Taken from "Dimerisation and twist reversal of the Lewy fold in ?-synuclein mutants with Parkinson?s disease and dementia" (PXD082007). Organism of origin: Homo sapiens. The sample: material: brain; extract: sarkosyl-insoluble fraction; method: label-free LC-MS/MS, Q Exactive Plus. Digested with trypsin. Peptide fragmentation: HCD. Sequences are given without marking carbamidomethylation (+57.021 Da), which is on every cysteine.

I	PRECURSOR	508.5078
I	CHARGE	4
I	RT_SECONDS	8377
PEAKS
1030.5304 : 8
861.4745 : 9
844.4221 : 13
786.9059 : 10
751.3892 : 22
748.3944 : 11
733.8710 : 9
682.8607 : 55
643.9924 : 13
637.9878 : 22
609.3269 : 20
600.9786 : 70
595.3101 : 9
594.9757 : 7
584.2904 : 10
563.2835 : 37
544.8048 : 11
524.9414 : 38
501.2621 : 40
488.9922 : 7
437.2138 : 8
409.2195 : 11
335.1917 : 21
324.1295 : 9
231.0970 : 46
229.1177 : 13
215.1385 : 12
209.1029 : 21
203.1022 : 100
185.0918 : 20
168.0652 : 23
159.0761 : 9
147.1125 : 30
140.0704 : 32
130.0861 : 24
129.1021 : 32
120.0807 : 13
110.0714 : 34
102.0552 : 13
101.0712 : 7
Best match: TELDAHFENLLARADSTK
Conf.: 99%
Formula: C87H139N25O31
Cleavages seen: 12 of 17
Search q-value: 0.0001
From protein: Endophilin-B2 (SH3GLB2, Q9NR46)
Position in protein: 33-50
Protein's organism: Homo sapiens
Peak identities: {"102.0552": "Imm-E", "110.0714": "Imm-H", "120.0807": "Imm-F", "129.1021": "y1-H2O", "130.0861": "y1-NH3", "147.1125": "y1", "203.1022": "a2", "209.1029": "internal AH", "229.1177": "internal LD", "231.0970": "b2", "324.1295": "internal DAH", "335.1917": "y3", "437.2138": "internal LDAH", "501.2621": "y13+++", "524.9414": "y14+++", "544.8048": "y10++", "563.2835": "y15+++", "600.9786": "y16+++", "609.3269": "y11++", "643.9924": "y17+++", "682.8607": "y12++", "748.3944": "y7", "751.3892": "y13++", "786.9059": "y14++", "844.4221": "y15++", "861.4745": "y8"}